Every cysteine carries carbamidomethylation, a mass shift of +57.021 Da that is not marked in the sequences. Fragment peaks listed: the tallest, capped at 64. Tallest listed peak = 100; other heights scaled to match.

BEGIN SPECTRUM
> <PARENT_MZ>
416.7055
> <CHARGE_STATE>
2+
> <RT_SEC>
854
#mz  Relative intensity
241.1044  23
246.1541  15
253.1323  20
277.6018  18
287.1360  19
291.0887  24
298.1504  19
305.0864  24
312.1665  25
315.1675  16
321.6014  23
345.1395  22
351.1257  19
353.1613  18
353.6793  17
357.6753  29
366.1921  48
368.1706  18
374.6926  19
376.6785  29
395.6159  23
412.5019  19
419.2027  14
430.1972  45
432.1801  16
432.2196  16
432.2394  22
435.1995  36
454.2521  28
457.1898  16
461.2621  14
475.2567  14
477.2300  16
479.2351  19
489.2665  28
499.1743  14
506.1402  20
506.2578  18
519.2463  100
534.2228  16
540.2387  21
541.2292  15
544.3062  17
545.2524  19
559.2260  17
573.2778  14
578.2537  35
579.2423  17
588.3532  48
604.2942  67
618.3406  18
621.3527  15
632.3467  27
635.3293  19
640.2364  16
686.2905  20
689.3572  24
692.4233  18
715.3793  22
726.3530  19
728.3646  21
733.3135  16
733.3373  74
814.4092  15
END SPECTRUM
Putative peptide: VEDGDGLK (probable, 90%)
PTMs: none
Calculated mass: 831.3974 Da
Error: -1.2 ppm
Explained intensity: 14%
Bond coverage: 5 of 7
Protein: Beta-glucosidase (CCNA_01832, A0A0H3C8A9)
Location: 655-662
Species: Caulobacter vibrioides
Neutral mass: 831.396 Da
Fragment assignments: 733.3373 = y7 | 604.2942 = y6 | 489.2665 = y5 | 432.2394 = y4 | 686.2905 = b7

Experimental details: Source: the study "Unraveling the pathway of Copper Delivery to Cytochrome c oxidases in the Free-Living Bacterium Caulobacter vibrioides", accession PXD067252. Sample origin: Caulobacter vibrioides NA1000. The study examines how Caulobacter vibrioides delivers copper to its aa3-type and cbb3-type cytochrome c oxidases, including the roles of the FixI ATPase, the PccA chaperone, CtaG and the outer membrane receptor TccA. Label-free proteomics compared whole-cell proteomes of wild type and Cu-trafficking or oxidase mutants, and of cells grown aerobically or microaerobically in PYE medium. Cleavage enzyme: trypsin. Instrument for these spectra: timsTOF Pro.